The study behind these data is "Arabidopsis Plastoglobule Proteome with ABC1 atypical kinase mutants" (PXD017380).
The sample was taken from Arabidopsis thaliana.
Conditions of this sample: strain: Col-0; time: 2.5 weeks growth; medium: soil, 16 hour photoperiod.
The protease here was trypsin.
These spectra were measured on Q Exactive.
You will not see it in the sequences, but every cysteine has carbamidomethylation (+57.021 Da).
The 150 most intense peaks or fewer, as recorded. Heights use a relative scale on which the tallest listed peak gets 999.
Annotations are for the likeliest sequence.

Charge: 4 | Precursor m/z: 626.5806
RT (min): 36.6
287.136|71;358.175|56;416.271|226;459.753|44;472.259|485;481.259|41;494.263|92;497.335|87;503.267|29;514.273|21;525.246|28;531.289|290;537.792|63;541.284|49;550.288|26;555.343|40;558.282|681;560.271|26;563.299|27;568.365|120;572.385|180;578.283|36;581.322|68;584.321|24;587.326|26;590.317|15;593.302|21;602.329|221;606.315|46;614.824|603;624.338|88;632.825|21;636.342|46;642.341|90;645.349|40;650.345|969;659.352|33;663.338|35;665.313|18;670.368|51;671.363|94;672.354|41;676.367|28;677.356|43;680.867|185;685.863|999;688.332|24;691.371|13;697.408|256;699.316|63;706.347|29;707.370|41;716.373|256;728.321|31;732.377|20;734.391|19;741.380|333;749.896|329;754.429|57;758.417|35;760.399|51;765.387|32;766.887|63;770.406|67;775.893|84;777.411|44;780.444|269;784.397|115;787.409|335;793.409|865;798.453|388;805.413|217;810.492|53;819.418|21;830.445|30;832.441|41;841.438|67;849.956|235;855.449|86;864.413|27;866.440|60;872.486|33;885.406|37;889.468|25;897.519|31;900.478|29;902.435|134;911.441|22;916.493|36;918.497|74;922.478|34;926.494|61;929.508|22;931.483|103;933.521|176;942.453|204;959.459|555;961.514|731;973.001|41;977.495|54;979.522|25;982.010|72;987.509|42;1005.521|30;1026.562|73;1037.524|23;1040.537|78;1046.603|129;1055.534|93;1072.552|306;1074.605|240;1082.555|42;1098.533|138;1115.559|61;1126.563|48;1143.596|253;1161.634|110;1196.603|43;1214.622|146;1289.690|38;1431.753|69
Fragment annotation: [(287.136, "SQA internal"), (358.175, "SQAA internal"), (416.271, "y4"), (472.259, "b8-H2O(2+)"), (481.259, "b8(2+)"), (514.273, "y5-NH3"), (531.289, "y5"), (563.299, "y12-H2O(2+)"), (568.365, "b5"), (581.322, "b10(2+)"), (584.321, "y6-H2O"), (602.329, "y6"), (636.342, "b11-H2O(2+)"), (645.349, "b11(2+)"), (663.338, "y14-NH3(2+)"), (672.354, "b12-NH3(2+)"), (680.867, "b12(2+)"), (697.408, "b6"), (706.347, "y15-H2O(2+)"), (707.370, "b13-H2O(2+)"), (716.373, "y7"), (780.444, "b7-H2O"), (787.409, "y8"), (798.453, "b7"), (849.956, "b16-H2O(2+)"), (885.406, "y9-NH3"), (902.435, "y9"), (933.521, "a8"), (959.459, "y10"), (961.514, "b8"), (1046.603, "a9"), (1055.534, "y11-NH3"), (1072.552, "y11"), (1074.605, "b9"), (1115.559, "y22-H2O(2+)"), (1126.563, "y12-NH3"), (1143.596, "y12"), (1161.634, "b10"), (1196.603, "y13-H2O"), (1214.622, "y13"), (1289.690, "b11"), (1431.753, "b13")]
Top candidate: RVQLAETYLSQAALGDANADAIGR, probability 99%
Modified residues: none; Calculated monoisotopic mass: 2502.2827 Da; Share of listed intensity explained: 45%; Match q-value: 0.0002; Measured neutral mass: 2502.293 Da; Order taken from the database: R1-A5, A21-R24